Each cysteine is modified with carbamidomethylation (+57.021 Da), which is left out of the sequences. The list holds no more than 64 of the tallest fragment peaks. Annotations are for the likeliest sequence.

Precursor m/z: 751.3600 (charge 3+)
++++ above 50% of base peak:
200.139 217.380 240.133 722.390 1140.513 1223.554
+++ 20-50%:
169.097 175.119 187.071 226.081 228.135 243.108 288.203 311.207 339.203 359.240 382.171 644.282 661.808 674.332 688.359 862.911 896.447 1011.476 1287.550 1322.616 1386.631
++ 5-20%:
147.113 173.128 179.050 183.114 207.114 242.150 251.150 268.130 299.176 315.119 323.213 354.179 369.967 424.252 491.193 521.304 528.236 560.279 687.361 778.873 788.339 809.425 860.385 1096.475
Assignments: 175.119 is y1, 288.203 is y2, 359.240 is y3, 722.390 is y6, 809.425 is y7, 896.447 is y8, 1011.476 is y9, 1140.513 is y10, 1287.550 is y11, 644.282 is y11^2, 1386.631 is y12, 778.873 is y14^2, 862.911 is y16^2, 187.071 is b2, 528.236 is b5, 268.130 is b3-H2O, 382.171 is b4-H2O, 1223.554 is b12-H2O, 169.097 is PA internal, 240.133 is PAA internal, 242.150 is AAV internal, 243.108 is NQ internal, 339.203 is PAAV internal
Plausible peptides:
* EGVNQPAAVVM(+15.99)EDSSPHEALR [high, 99%]
Matched intensity: 56%; Backbone bonds with an ion: 13 of 20; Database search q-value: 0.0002; Source protein: Leucine zipper protein 1 (LUZP1, Q86V48); Species: Homo sapiens; Precursor neutral mass: 2251.058 Da; Stretches of unproven order: E1-G2, V3-Q5, P6-A7, A8-V9, P16-E18

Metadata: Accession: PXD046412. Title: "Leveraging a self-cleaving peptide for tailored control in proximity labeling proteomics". The material is from Homo sapiens. Sample details: material: cells; extract: streptavidin pull-down of biotinylated proteins. Protease used: trypsin. Mass spectrometer: Q Exactive HF. Processing: isotope clusters collapsed and converted to charge 1; other peaks left as measured.